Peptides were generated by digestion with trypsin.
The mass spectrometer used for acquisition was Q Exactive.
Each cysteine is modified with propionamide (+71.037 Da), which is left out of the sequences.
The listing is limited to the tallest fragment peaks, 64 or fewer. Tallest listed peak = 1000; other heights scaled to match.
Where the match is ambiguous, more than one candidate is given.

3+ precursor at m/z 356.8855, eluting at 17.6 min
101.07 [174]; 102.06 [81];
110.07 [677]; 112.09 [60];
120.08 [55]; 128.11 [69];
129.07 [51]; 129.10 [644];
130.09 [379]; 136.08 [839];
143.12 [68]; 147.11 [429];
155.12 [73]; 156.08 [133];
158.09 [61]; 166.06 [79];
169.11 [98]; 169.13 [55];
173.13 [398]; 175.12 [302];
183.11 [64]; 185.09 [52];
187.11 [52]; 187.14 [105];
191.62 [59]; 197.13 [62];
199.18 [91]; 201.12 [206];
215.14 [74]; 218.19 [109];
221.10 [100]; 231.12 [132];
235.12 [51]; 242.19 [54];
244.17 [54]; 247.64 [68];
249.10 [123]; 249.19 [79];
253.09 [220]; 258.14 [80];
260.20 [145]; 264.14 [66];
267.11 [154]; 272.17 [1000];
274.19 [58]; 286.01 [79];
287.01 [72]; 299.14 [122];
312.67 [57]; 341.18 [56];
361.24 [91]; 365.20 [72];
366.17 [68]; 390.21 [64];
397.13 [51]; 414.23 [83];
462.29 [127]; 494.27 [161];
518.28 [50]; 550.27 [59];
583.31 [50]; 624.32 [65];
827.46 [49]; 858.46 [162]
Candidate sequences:
1. LKHDITTLK	0.99
Modified residues: none
Molecular formula: C48H85N13O14
Calculated monoisotopic mass: 1067.6339 Da
Residues the ladder does not order: L1-K2, H3-D4
Interpreted peaks: Imm-H 110.07, y_1-H2O 129.10, y_1-NH3 130.09, y_1 147.11, b_2 242.19, b_4++ 247.64, y_2 260.20, y_3 361.24, y_7++ 414.23, y_4 462.29, b_4 494.27, y_7 827.46